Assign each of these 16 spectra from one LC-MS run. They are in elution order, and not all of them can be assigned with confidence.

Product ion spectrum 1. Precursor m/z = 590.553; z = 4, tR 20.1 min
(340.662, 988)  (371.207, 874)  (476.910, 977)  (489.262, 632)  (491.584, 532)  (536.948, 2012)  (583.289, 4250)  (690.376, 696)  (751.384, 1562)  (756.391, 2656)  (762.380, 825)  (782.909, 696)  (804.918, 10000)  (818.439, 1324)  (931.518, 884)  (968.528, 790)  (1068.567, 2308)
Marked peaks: 690.38 -> y5 | 818.44 -> y6 | 931.52 -> y7 | 1068.57 -> y8 | 756.39 -> y12^2+ | 804.92 -> y13^2+ | 536.95 -> y13^3+ | 371.21 -> b3 | 583.29 -> b5 | 751.38 -> b7 | 476.91 -> b13^3+ | 762.38 -> b14-H2O^2+
ID: KNQPDPAPSENLHIQKWNSR
Probability correct: 0.90
PTMs: none; Precursor neutral mass: 2358.183 Da; Order taken from the database: K1-Q3, P4-D5, P6-A7, S9-L12, K16-R20

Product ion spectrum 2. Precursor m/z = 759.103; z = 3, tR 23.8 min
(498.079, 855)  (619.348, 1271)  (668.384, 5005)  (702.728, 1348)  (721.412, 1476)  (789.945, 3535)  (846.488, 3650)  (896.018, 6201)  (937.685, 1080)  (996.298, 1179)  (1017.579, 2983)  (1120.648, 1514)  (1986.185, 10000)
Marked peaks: 668.38 -> y13^2+ | 789.95 -> y15^2+ | 846.49 -> y16^2+ | 896.02 -> y17^2+ | 1017.58 -> y20^2+ | 721.41 -> y22^3+
ID: IGAGSVVLKDVPPRTTAVGNPAR
Probability correct: 0.60
Alternatives: none of these [0.40]
Precursor neutral mass: 2274.287 Da

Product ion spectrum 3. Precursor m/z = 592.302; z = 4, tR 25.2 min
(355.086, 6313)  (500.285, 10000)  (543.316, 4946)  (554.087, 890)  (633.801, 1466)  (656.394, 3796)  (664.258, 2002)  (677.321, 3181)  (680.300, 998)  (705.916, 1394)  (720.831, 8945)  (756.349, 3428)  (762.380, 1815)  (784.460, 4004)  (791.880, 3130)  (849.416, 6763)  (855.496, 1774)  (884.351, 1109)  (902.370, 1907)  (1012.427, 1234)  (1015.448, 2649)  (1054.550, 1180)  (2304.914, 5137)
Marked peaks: 500.29 -> y4 | 762.38 -> y6 | 849.42 -> y7 | 633.80 -> y11^2+ | 677.32 -> y12^2+ | 720.83 -> y13^2+ | 756.35 -> y14^2+ | 791.88 -> y15^2+ | 543.32 -> b5 | 656.39 -> b6 | 784.46 -> b7 | 855.50 -> b8
ID: KITAELQAASSSDSKSFDPVER
Probability correct: 0.90
PTMs: none; Precursor neutral mass: 2365.179 Da; Order taken from the database: K1-E5, S12-K15, F17-D18, P19-R22

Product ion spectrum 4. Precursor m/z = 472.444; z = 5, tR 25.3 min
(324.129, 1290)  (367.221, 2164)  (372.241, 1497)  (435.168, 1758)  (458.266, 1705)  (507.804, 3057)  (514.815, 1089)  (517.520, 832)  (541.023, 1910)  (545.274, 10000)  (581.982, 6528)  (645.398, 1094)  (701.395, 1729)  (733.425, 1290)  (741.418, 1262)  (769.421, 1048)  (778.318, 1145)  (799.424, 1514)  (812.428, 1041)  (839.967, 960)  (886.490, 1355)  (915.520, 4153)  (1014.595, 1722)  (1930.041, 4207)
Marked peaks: 372.24 -> y6^2+ | 915.52 -> y8 | 458.27 -> y8^2+ | 1014.60 -> y9 | 507.80 -> y9^2+ | 581.98 -> y15^3+ | 324.13 -> int. AHD
ID: YQAHDPDNQFKVGDVVRLEK
Probability correct: 0.60
Alternatives: none of these [0.40]
Precursor neutral mass: 2357.184 Da

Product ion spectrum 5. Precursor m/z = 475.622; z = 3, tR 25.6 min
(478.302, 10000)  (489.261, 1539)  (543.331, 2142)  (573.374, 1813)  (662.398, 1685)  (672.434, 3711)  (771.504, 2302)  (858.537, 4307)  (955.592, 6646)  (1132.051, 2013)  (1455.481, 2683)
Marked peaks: 573.37 -> y5 | 672.43 -> y6 | 771.50 -> y7 | 858.54 -> y8 | 955.59 -> y9 | 478.30 -> y9^2+
ID: LLGADPSVVNLKAK
Probability correct: 0.90
PTMs: none; Precursor neutral mass: 1423.844 Da; Order taken from the database: L1-D5, N10-K14

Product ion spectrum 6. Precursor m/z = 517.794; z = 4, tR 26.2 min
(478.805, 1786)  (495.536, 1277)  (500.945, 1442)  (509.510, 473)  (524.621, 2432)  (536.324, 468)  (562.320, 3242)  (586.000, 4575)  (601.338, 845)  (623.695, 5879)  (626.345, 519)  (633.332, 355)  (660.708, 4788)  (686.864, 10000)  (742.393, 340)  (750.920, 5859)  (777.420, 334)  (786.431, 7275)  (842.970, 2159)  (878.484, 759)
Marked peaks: 478.81 -> y8^2+ | 536.32 -> y9^2+ | 686.86 -> y12^2+ | 750.92 -> y13^2+ | 500.95 -> y13^3+ | 786.43 -> y14^2+ | 524.62 -> y14^3+ | 842.97 -> y15^2+ | 562.32 -> y15^3+ | 878.48 -> y16^2+ | 586.00 -> y16^3+ | 623.70 -> y17^3+ | 742.39 -> y13-NH3^2+ | 777.42 -> y14-H2O^2+
ID: AQLALAKGDEDLAREALKR
Probability correct: 0.90
PTMs: none; Precursor neutral mass: 2067.147 Da; Order taken from the database: A1-Q2, G8-E10, L12-R19

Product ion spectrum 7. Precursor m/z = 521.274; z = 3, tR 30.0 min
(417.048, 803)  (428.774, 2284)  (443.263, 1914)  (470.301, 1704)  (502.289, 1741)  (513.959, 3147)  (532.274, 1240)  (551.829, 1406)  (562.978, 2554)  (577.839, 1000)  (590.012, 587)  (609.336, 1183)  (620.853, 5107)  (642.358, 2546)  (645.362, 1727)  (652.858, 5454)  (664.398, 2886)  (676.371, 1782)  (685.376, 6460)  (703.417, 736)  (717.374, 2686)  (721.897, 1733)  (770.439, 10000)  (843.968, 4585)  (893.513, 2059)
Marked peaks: 428.77 -> y7^2+ | 502.29 -> y8^2+ | 551.83 -> y9^2+ | 609.34 -> y10^2+ | 652.86 -> y11^2+ | 717.37 -> y12^2+ | 620.85 -> y11-CH4SO^2+ | 685.38 -> y12-CH4SO^2+
ID: GAESDVM[+15.9949]GLLLRER
Probability correct: 0.90
PTMs: oxidation on M7; Precursor neutral mass: 1560.800 Da; Order taken from the database: G1-A2, G8-R14

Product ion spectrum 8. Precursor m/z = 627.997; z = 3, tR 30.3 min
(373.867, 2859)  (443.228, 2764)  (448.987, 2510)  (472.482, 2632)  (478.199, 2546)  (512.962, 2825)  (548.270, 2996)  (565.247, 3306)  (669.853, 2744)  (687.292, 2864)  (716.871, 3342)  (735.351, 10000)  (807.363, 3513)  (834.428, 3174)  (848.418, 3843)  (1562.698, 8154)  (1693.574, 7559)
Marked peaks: 478.20 -> y4 | 565.25 -> y5 | 735.35 -> y7 | 848.42 -> y8 | 834.43 -> y15^2+
ID: ITYDLSKNVIGLSGNKC[+57.0215]
Probability correct: 0.90
PTMs: carbamidomethylation on C17; Precursor neutral mass: 1880.969 Da; Order taken from the database: I1-T2, Y3-V9, G11-L12, G14-C17

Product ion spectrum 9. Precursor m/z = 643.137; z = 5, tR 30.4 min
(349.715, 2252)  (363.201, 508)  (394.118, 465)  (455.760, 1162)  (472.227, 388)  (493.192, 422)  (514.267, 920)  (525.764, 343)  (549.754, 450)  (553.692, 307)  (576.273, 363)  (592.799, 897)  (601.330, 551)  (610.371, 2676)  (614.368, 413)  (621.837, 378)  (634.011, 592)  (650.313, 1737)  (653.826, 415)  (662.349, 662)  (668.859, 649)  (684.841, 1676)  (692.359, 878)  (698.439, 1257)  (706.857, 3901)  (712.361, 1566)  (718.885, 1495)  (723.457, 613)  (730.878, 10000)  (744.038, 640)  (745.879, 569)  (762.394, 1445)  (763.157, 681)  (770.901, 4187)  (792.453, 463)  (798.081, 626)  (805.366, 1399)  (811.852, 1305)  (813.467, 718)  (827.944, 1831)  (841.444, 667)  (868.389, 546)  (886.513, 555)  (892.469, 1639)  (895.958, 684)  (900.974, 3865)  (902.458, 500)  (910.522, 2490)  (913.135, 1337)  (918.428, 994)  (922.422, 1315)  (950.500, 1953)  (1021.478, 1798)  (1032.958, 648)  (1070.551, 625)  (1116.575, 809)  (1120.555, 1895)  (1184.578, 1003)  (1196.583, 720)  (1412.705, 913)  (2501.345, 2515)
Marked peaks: 698.44 -> y6 | 349.72 -> y6^2+ | 813.47 -> y7 | 910.52 -> y8 | 455.76 -> y8^2+ | 1184.58 -> y10 | 592.80 -> y10^2+ | 650.31 -> y11^2+ | 1412.71 -> y12 | 706.86 -> y12^2+ | 770.90 -> y13^2+ | 514.27 -> y13^3+ | 900.97 -> y15^2+ | 950.50 -> y16^2+ | 634.01 -> y16^3+ | 1196.58 -> y20^2+ | 798.08 -> y20^3+ | 363.20 -> b3 | 692.36 -> b6 | 762.39 -> y13-NH3^2+ | 892.47 -> y15-NH3^2+ | 493.19 -> int. YDDV
ID: YKALSEKYDDVVFLKLDC[+57.0215]NPDNRPLAK
Probability correct: 0.90
PTMs: carbamidomethylation on C18; Precursor neutral mass: 3210.649 Da; Order taken from the database: Y1-A3, L4-E6, Y8-V11, F13-L14, C18-N19, N22-K27

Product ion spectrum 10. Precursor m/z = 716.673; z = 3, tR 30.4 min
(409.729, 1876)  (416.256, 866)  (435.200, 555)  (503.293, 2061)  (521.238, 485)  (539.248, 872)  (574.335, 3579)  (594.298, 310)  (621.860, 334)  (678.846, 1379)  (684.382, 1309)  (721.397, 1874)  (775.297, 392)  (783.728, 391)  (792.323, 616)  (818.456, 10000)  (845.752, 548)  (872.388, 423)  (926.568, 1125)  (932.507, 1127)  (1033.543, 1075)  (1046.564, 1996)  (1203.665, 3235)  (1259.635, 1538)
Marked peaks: 416.26 -> y4 | 503.29 -> y5 | 574.34 -> y6 | 721.40 -> y7 | 818.46 -> y8 | 409.73 -> y8^2+ | 932.51 -> y9 | 1033.54 -> y10 | 1259.64 -> y12 | 678.85 -> y13^2+ | 792.32 -> b8 | 775.30 -> b8-NH3 | 539.25 -> int. PPETN
ID: AAYEENGGPPETNPFASGAIR
Probability correct: 0.90
PTMs: none; Precursor neutral mass: 2146.997 Da; Order taken from the database: A1-G8, P10-E11, G18-R21

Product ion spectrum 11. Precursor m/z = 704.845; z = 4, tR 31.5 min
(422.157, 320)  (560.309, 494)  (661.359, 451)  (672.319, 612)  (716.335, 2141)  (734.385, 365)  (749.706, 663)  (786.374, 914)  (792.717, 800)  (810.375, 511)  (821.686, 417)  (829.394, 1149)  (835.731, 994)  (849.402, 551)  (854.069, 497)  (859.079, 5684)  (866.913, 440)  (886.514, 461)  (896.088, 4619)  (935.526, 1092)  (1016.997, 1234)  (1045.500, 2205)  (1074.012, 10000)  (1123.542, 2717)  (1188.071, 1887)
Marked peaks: 810.38 -> y7 | 866.91 -> y14^2+ | 1017.00 -> y17^2+ | 1045.50 -> y18^2+ | 1074.01 -> y19^2+ | 716.34 -> y19^3+ | 1123.54 -> y20^2+ | 1188.07 -> y21^2+ | 859.08 -> y23^3+
ID: LQAEEVGGGDKEVVREYFNSTGFER
Probability correct: 0.90
PTMs: none; Precursor neutral mass: 2815.351 Da; Order taken from the database: L1-Q2, A3-E4, G9-K11, E12-F18, N19-R25

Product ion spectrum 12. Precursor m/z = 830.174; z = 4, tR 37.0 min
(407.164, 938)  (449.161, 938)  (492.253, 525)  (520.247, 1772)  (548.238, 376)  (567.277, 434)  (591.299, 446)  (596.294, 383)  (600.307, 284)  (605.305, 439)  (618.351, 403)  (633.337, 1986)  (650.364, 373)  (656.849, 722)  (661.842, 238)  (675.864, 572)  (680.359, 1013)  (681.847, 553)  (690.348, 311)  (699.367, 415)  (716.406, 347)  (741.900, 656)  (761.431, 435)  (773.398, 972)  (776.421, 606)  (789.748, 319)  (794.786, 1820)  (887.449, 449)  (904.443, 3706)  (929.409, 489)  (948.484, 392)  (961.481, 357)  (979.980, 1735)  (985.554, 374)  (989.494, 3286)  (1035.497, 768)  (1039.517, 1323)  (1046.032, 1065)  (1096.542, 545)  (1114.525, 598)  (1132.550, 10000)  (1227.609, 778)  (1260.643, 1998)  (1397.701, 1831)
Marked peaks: 618.35 -> y6 | 776.42 -> y8 | 1035.50 -> y11 | 1132.55 -> y12 | 1260.64 -> y13 | 680.36 -> y14^2+ | 492.25 -> y15^3+ | 773.40 -> y16^2+ | 904.44 -> y18^2+ | 989.49 -> y20^2+ | 1046.03 -> y21^2+ | 1096.54 -> y22^2+ | 407.16 -> b4 | 520.25 -> b5 | 633.34 -> b6 | 761.43 -> b7 | 1039.52 -> b9 | 1227.61 -> b11 | 1397.70 -> b13 | 699.37 -> b13^2+ | 979.98 -> b18^2+ | 1114.53 -> y12-H2O | 605.31 -> b11-H2O^2+ | 661.84 -> b12-H2O^2+ | 690.35 -> b13-H2O^2+
ID: [-17.0265]-QASHLLKYDSTLGIFDADVKPSGDSALSVDGK
Probability correct: 0.99
PTMs: cyclisation to pyroglutamate on the N-terminus; Precursor neutral mass: 3316.667 Da; Order taken from the database: Q1-H4, Y8-D9, F15-D16, S22-D24, S25-A26, L27-K32

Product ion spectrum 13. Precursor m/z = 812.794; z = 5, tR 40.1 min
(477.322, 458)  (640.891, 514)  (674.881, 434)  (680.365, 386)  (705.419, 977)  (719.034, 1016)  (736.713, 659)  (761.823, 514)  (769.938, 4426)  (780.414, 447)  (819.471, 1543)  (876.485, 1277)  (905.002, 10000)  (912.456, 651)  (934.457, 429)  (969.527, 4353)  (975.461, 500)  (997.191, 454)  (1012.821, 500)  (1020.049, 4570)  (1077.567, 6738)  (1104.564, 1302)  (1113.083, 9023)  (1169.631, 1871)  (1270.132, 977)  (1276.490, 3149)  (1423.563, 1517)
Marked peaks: 640.89 -> y11^2+ | 705.42 -> y12^2+ | 769.94 -> y13^2+ | 819.47 -> y14^2+ | 876.49 -> y15^2+ | 905.00 -> y16^2+ | 969.53 -> y17^2+ | 1020.05 -> y18^2+ | 680.37 -> y18^3+ | 1077.57 -> y19^2+ | 1113.08 -> y20^2+ | 1169.63 -> y21^2+ | 1276.49 -> b12 | 1423.56 -> b13 | 1104.56 -> y20-NH3^2+
ID: AEEGNTEAESEEFVAEIADTEGNVEEVVEAKPTRKPR
Probability correct: 0.90
PTMs: none; Precursor neutral mass: 4058.934 Da; Order taken from the database: A1-E12, V14-E16, V27-R37

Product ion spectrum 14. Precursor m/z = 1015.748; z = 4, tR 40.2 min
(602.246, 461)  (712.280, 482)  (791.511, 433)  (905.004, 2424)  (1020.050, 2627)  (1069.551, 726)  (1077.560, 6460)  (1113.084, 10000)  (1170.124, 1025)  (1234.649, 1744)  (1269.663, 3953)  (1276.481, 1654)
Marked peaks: 905.00 -> y16^2+ | 1020.05 -> y18^2+ | 1077.56 -> y19^2+ | 1113.08 -> y20^2+ | 1269.66 -> y23^2+ | 602.25 -> b6 | 1276.48 -> b12
ID: AEEGNTEAESEEFVAEIADTEGNVEEVVEAKPTRKPR
Probability correct: 0.60
Alternatives: none of these [0.40]
Precursor neutral mass: 4058.963 Da

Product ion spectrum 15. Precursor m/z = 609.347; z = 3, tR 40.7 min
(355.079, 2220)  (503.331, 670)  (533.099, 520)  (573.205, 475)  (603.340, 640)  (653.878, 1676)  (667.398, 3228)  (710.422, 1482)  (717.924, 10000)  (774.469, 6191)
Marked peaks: 503.33 -> y4 | 667.40 -> y11^2+ | 717.92 -> y12^2+ | 774.47 -> y13^2+ | 603.34 -> parent-H2O^3+
ID: DYITGLRLYLDSLRK
Probability correct: 0.90
PTMs: none; Precursor neutral mass: 1825.019 Da; Order taken from the database: D1-Y2, G5-D11, S12-K15

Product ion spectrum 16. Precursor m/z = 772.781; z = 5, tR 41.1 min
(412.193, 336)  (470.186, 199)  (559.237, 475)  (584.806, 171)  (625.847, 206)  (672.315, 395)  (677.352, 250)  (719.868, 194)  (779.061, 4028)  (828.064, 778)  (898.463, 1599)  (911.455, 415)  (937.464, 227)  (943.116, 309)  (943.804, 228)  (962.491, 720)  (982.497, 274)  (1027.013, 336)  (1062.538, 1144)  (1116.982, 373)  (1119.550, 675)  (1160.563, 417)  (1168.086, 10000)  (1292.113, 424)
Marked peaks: 677.35 -> y6 | 911.46 -> y8 | 982.50 -> y9 | 898.46 -> y15^2+ | 962.49 -> y16^2+ | 1027.01 -> y17^2+ | 1062.54 -> y18^2+ | 1119.55 -> y19^2+ | 1168.09 -> y20^2+ | 779.06 -> y20^3+ | 828.06 -> y21^3+ | 1292.11 -> y22^2+ | 559.24 -> b6 | 672.32 -> b7 | 470.19 -> b5-H2O
ID: SAAEEALQSFSGVTM[+15.9949]PNAEQPFRLNWASFSTGEKR
Probability correct: 0.90
PTMs: oxidation on M15; Precursor neutral mass: 3858.869 Da; Order taken from the database: S1-A6, Q8-V13, P21-W26, S28-F29, S30-R35

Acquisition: organism=Arabidopsis thaliana. Recorded for this sample: material: rosette leaf, StrepTactin affinity eluate. Enzymatic digestion was performed using trypsin. MS used: Q Exactive.